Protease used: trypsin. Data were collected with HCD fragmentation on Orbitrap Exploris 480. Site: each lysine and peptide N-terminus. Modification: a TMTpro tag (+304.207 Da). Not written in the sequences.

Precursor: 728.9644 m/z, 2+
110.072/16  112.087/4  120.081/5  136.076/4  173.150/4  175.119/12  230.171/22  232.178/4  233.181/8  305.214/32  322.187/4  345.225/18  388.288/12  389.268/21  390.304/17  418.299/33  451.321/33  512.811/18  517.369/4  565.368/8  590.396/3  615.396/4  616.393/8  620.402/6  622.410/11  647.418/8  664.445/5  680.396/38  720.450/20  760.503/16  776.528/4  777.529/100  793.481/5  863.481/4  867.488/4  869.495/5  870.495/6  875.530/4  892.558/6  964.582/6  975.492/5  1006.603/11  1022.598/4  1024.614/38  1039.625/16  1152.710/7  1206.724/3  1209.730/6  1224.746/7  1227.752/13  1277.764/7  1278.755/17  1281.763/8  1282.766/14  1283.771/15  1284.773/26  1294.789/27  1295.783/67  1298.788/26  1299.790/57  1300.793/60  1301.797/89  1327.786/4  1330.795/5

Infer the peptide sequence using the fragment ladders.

Converting the precursor at m/z 728.9644 (2+) to neutral mass gives 1455.914 Da.

Stepping through the y ions from the C-terminus, beginning from water plus a proton (19.018):
y1 451.321: +432.303 = K(+304.21)
y3 664.445: +213.124 = a gap that fits G + R, or N + V (order open)
y4 777.529: +113.084 = L/I
y5 892.558: +115.029 = D
y6 1039.625: +147.067 = F
From: last y ion; to: whole peptide (MH+); difference: 417.30 = L/I with the terminal +304.21

b series (read from the N-terminus; start 1.007, a proton):
b1 418.299: +417.292 = L/I with the terminal +304.21
b2 565.368: +147.069 = F
b3 680.396: +115.028 = D
b4 793.481: +113.085 = L/I
b6 1006.603: +213.122 = a gap that fits G + R, or N + V (order open)
Difference between MH+ less water and the last b ion: 432.31 = K(+304.21)

Combined: LFDL[213.122 Da]K. These steps give only the mass of each gap. Each L may be isoleucine.

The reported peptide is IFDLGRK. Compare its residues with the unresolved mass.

The gap of 213.122 is GR, calculated 213.123.
Calculated mass 1455.906 Da; observed 1455.914 Da.

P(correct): 0.99
Matched peaks: 112.09: imm(R-NH3), 120.08: imm(F), 305.21: cleaved tag, 389.27: y4 2+, 390.30: a1, 418.30: b1, 451.32: y1, 565.37: b2, 590.40: y2-NH3, 647.42: y3-NH3, 664.45: y3, 680.40: b3, 720.45: parent-NH3 2+, 760.50: y4-NH3, 777.53: y4, 793.48: b4, 875.53: y5-NH3, 892.56: y5, 1006.60: b6, 1022.60: y6-NH3, 1039.63: y6